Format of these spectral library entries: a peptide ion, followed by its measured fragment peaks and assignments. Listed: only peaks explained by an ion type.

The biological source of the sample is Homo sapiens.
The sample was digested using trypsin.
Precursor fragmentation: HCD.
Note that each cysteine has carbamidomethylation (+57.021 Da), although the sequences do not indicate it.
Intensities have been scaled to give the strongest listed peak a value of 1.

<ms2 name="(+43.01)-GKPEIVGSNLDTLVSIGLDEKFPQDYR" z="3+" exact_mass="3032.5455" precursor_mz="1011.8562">
<peak_mz>120.0806 136.0753 175.1185 197.1276 199.1071 200.1385 212.1023 215.1384 217.0811 226.1180 227.1020 228.1334 229.1288 240.1335 243.1329 245.0760 258.1441 286.1386 312.1545 330.1648 338.1814 340.1856 439.2530 453.2074 455.2237 488.2140 540.3114 568.3079 581.2625 619.3076 627.8181 647.3139 661.2914 667.3763 678.3184 784.3861 825.3871 925.4672 940.9863 953.4810 1082.5231 1184.0890 1197.5500 1233.6240 1236.6224 1254.6326 1290.1569 1310.6395 1348.6799 1367.6523 1403.2206 1480.7365 1481.7401 1567.7705 1666.8345 1667.8418</peak_mz>
<int>0.06 0.08 0.18 0.04 0.08 0.05 0.14 0.05 0.05 0.06 0.44 0.05 0.15 0.07 0.05 0.06 0.07 0.06 0.06 0.06 1.00 0.45 0.17 0.05 0.13 0.05 0.06 0.16 0.05 0.05 0.14 0.04 0.06 0.14 0.62 0.09 0.36 0.14 0.06 0.19 0.23 0.13 0.20 0.08 0.09 0.08 0.05 0.14 0.05 0.57 0.06 0.13 0.15 0.46 0.15 0.17</int>
<assignment>"imm(F)" "imm(Y)" "y1" "internal TL-H2O" "internal PE-CO" "internal NL-CO" "b2-NH3" "internal TL" "internal DT" "internal PQ" "internal PE" "internal NL" "b2" "internal EK-H2O" "internal EI" "internal DE" "internal EK" "internal GLD" "internal LDT-H2O" "internal LDT" "y2" "internal PEI" "internal PEIV" "y3" "b4" "internal FPQD" "a5" "b5" "y4" "b12-NH3²⁺" "b12²⁺" "y10-NH3²⁺" "y5-NH3" "b6" "y5" "y13²⁺" "y6" "b9" "y16²⁺" "y7" "y8" "y21²⁺" "y9" "y22²⁺" "b12-H2O" "b12" "y23²⁺" "y10" "b25²⁺" "y11" "y25²⁺" "y12" "y12+i" "y13" "y14" "y14+i"</assignment>
</ms2>
Posterior probability: 99%

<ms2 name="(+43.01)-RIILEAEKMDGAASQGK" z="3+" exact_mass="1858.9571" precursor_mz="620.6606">
<peak_mz>129.1024 130.0856 147.1127 186.1236 204.1337 315.1656 332.1916 419.2248 426.2807 472.2560 490.2627 539.3687 564.3172 618.3173 651.3877 668.4095 733.3478 739.4477 851.4620 864.3885 865.3972 868.4865 996.5835</peak_mz>
<int>1.00 0.14 0.27 0.05 0.15 0.09 0.04 0.08 0.04 0.05 0.05 0.05 0.03 0.16 0.04 0.21 0.26 0.12 0.09 0.11 0.12 0.29 0.03</int>
<assignment>"y1-H2O" "y1-NH3" "y1" "y2-H2O" "y2" "y3-NH3" "y3" "y4" "b3" "y5-H2O" "y5" "b4" "b9²⁺" "y7" "b5-NH3" "b5" "y8" "b6" "b7-NH3" "y9" "y9+i" "b7" "b8"</assignment>
</ms2>
Posterior probability: 99%

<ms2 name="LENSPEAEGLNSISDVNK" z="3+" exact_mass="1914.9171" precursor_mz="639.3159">
<peak_mz>129.1030 130.0872 143.1189 147.1137 159.0773 171.1134 173.1294 174.0883 183.1139 184.0724 185.0933 187.0722 199.1087 201.0881 201.1252 202.0831 203.0679 209.0931 214.1196 215.1403 227.1037 228.1359 243.1338 244.1300 258.1101 261.1570 297.1580 298.1413 302.1351 315.1683 316.1516 343.1995 360.2260 385.1738 426.1998 427.1840 444.2118 475.2536 484.2090 562.2863 597.2925 652.2974 653.2808 670.3058 675.3710 723.3358 724.3236 741.3453 744.3926 762.4047 858.4379 859.4243 876.4465 909.4040 910.3826 927.4055 1028.5393 1046.5583</peak_mz>
<int>0.21 0.07 0.10 0.12 0.09 0.05 0.13 0.06 0.05 0.05 0.05 0.05 0.08 0.08 0.07 0.18 0.05 0.09 0.05 0.35 0.23 0.04 0.30 0.15 0.06 0.43 0.05 0.23 0.07 0.10 0.04 0.07 0.35 0.06 0.04 0.12 0.11 0.21 0.06 1.00 0.06 0.04 0.07 0.10 0.40 0.08 0.09 0.04 0.05 0.31 0.10 0.18 0.33 0.08 0.17 0.10 0.05 0.07</int>
<assignment>"y1-H2O" "y1-NH3" "internal GL-CO" "y1" "internal EG-CO" "internal GL" "internal SI-CO" "internal NS-CO" "internal SI-H2O" "internal NS-H2O" "internal SP" "internal EG" "internal PE-CO" "internal EA" "internal SI" "internal NS" "internal SD" "internal PE-H2O" "internal VN" "a2" "internal PE" "internal LN" "b2" "y2-NH3" "internal AEG" "y2" "internal LNS-H2O" "internal PEA" "internal SDV" "internal LNS" "internal ISD" "y3-NH3" "y3" "internal SPEA" "b4-H2O" "b4-NH3" "b4" "y4" "internal PEAEG" "y5" "internal PEAEGL" "b6-H2O" "b6-NH3" "b6" "y6" "b7-H2O" "b7-NH3" "b7" "y7-H2O" "y7" "y8-H2O" "y8-NH3" "y8" "b9-H2O" "b9-NH3" "b9" "y10-H2O" "y10"</assignment>
</ms2>
Posterior probability: 99%

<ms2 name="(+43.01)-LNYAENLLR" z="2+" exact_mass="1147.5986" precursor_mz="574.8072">
<peak_mz>86.0972 87.0560 129.1024 136.0758 157.0971 175.1186 228.1347 250.1182 271.1395 278.1132 288.2028 384.2596 515.3306 644.3705 715.4138 878.4670 992.5049</peak_mz>
<int>0.95 0.25 1.00 0.42 0.49 0.38 0.27 0.10 0.23 0.06 0.08 0.06 0.09 0.30 0.43 0.20 0.09</int>
<assignment>"imm(L/I)" "imm(N)" "a1" "imm(Y)" "b1" "y1" "internal NL" "internal NY-CO" "b2" "internal NY" "y2" "y3-NH3" "y4" "y5" "y6" "y7" "y8"</assignment>
</ms2>
Posterior probability: 99%

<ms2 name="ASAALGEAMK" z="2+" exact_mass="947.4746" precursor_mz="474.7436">
<peak_mz>102.0551 104.0530 115.0863 129.1020 130.0861 131.0811 141.0654 143.0810 147.1123 157.1332 159.0759 171.1123 185.1269 187.0707 212.1022 230.1126 256.1639 258.1075 260.1417 273.1548 278.1521 283.1389 300.1539 301.1486 324.6709 343.1964 349.1891 371.1906 389.1494 414.2321 460.2199 478.2313 535.2523 630.3268 648.3361 719.3723 790.4106 859.4286 877.4407</peak_mz>
<int>0.03 0.08 0.19 0.52 0.23 0.54 0.23 0.17 0.42 0.10 0.48 0.06 0.12 0.09 0.64 0.41 0.03 0.39 0.03 0.10 0.25 0.03 0.06 0.13 0.03 0.06 0.38 0.16 0.03 0.03 0.03 0.09 1.00 0.03 0.88 0.79 0.55 0.03 0.15</int>
<assignment>"imm(E)" "imm(M)" "internal AA-CO" "y1-H2O" "y1-NH3" "a2" "b2-H2O" "internal AA" "y1" "internal AL-CO" "b2" "internal LG" "internal AL" "internal GE" "b3-H2O" "b3" "internal AAL" "internal GEA" "y2-H2O" "a4" "y2" "b4-H2O" "internal LGE" "b4" "y6²⁺" "internal SAAL" "y3" "internal ALGE" "internal GEAM" "b5" "y4-H2O" "y4" "y5" "y6-H2O" "y6" "y7" "y8" "y9-H2O" "y9"</assignment>
</ms2>
Posterior probability: 99%

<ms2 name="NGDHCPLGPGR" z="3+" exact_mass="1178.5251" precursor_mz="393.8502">
<peak_mz>110.0719 112.0875 127.0870 133.0432 155.0817 158.0927 165.1006 172.0716 175.1193 193.6113 215.1144 232.1407 253.0938 292.5978 298.0977 298.6797 312.1671 329.1936 332.6114 368.2030 369.1887 386.2150 407.1312 424.1552 447.2264 470.1457 499.2989 533.2447 567.1629 584.1887 596.3525 664.2159 681.2390 756.3809</peak_mz>
<int>0.12 0.03 0.06 0.03 0.04 0.03 0.18 0.02 0.18 0.08 0.02 0.11 0.02 0.02 0.02 0.03 0.03 0.34 0.05 0.02 0.06 1.00 0.02 0.02 0.02 0.03 0.08 0.05 0.09 0.11 0.18 0.04 0.03 0.06</int>
<assignment>"imm(H)" "imm(R-NH3)" "internal GP-CO" "imm(C(cam))" "internal GP" "y1-NH3" "y3²⁺" "b2" "y1" "y4²⁺" "y2-NH3" "y2" "internal DH" "b5²⁺" "internal HC" "y6²⁺" "y3-NH3" "y3" "b6-NH3²⁺" "y4-H2O" "y4-NH3" "y4" "b4-NH3" "b4" "y8²⁺" "internal GDHC" "y5" "y10²⁺" "b5-NH3" "b5" "y6" "b6-NH3" "b6" "y7"</assignment>
</ms2>
Posterior probability: 99%